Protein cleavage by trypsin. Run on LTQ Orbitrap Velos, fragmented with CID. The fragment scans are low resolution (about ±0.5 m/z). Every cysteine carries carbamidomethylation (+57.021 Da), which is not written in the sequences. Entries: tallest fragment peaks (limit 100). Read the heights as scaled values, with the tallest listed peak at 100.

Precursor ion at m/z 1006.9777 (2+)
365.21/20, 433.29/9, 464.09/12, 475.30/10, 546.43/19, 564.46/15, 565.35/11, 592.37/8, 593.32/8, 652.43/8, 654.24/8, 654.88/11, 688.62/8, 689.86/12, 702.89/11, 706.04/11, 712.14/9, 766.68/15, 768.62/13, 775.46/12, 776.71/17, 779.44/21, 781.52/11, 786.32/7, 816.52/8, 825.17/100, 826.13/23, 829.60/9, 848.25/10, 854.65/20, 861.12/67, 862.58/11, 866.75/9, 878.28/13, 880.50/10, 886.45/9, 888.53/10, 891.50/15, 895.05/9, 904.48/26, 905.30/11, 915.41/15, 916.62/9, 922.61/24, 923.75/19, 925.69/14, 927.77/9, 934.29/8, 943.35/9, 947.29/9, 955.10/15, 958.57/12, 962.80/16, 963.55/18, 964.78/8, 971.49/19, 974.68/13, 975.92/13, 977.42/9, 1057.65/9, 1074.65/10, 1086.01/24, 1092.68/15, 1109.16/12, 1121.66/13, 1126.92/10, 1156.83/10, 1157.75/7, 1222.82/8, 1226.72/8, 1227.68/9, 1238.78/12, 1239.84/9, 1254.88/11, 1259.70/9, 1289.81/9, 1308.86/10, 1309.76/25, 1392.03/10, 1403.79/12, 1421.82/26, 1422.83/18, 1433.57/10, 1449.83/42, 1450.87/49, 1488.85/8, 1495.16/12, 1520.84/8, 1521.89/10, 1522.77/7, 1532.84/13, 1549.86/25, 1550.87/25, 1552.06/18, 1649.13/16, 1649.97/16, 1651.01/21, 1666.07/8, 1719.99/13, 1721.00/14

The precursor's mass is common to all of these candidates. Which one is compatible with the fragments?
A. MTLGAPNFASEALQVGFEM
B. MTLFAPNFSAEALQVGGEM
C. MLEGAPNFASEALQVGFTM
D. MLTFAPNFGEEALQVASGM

Best fit: D

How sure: almost certain
Fragment assignments:
y(4): 365.21
b(4)-18: 475.30
b(5)-18: 546.43
b(5): 564.46
y(6): 592.37
y(7)-17: 688.62
b(7): 775.46
y(9)-17: 888.53
b(8)-18: 904.48
b(8)-18 iso1: 905.30
b(8): 922.61
y(11)-17: 1074.65
y(12): 1238.78
y(12) iso1: 1239.84
b(12): 1308.86
b(13)-18: 1403.79
b(13): 1421.82
b(13) iso1: 1422.83
y(14): 1449.83
y(15): 1520.84
a(14): 1521.89
b(14)-17: 1532.84
b(14): 1549.86
b(14) iso1: 1550.87
b(16): 1719.99
b(16) iso1: 1721.00